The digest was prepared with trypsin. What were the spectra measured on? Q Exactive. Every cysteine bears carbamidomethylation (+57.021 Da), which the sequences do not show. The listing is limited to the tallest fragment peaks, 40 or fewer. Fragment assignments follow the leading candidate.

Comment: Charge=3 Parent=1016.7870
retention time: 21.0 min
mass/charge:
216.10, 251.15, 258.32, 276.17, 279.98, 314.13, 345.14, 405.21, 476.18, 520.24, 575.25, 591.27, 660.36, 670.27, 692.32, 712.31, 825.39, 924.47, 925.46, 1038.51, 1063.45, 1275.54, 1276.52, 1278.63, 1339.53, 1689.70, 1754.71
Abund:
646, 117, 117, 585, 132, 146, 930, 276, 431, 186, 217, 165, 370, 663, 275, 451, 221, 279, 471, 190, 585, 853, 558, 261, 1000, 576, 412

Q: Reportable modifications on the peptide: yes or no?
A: Yes: oxidation on M20.

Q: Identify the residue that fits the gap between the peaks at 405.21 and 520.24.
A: The difference is 115.03, which corresponds to aspartate (D), residue mass 115.03.

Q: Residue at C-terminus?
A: R, arginine.

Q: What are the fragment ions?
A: 276.17: y2 +TR; 405.21: y3 +E; 520.24: y4 +D; 591.27: y5 +A; 692.32: y6 +T; 1339.53: y11; 670.27: y11++; 216.10: b2 +SQ; 345.14: b3 +E; 476.18: b4 +M; 575.25: b5 +V; 712.31: b6 +H; 825.39: b7 +L; 924.47: b8 +V; 1038.51: b9 +N; 1063.45: y9-CH4SO; 1275.54: y11-CH4SO; 1278.63: b11-NH3; 251.15: int(HL); 314.13: int(EPS)

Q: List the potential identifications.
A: SQEMVHLVNKEPSETPDQCM(ox)TADETR [confident, 99%]

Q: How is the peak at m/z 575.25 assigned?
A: m/z 575.25 is b5: the first 5 residues (SQEMV), charge 1+.